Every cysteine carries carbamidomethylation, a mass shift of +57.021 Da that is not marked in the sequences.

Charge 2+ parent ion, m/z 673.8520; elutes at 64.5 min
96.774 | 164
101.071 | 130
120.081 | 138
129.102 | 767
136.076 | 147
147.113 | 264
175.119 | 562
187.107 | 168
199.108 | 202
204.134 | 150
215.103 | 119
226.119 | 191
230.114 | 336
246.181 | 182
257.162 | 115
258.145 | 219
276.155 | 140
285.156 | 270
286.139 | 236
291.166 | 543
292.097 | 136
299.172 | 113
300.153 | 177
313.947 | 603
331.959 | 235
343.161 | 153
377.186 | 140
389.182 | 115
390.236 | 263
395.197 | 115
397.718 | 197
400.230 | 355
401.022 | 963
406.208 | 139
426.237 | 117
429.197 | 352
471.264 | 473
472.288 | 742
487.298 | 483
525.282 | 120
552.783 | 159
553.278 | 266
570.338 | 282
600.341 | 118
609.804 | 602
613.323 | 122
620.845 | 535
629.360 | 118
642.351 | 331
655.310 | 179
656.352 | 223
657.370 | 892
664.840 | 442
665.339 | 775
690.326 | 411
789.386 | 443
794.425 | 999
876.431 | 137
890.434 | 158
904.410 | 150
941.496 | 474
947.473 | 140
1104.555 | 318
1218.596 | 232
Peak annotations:
175.119 → y1 +R
400.230 → y3 +PQ
471.264 → y4 +A
570.338 → y5 +V
657.370 → y6 +S
794.425 → y7 +H
397.718 → y7 2+
941.496 → y8 +F
1104.555 → y9 +Y
552.783 → y9 2+
1218.596 → y10 +N
609.804 → y10 2+
406.208 → b3 +KNY
553.278 → b4 +F
690.326 → b5 +H
389.182 → b6 2+ +S
876.431 → b7 +V
947.473 → b8 +A
226.119 → b2-NH3
525.282 → a4
664.840 → p-H2O 2+
665.339 → p-NH3 2+
187.107 → internal SV
258.145 → internal SVA
101.071 → Q immonium
120.081 → F immonium
136.076 → Y immonium
Candidate: KNYFHSVAPQR
Confidence: 99%
PTMs: none; Molecular formula: C61H91N19O16; Monoisotopic mass: 1345.6891 Da; Bond coverage: 9 of 10; Neutral mass: 1345.689 Da; Stretches of unproven order: P9-Q10

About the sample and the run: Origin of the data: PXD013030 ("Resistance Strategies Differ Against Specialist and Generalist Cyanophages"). Sample conditions: organism: Synechococcus; treatment: cyanophage infection. The proteins were cleaved with trypsin. The mass spectrometer used was Q Exactive, with HCD as the fragmentation method.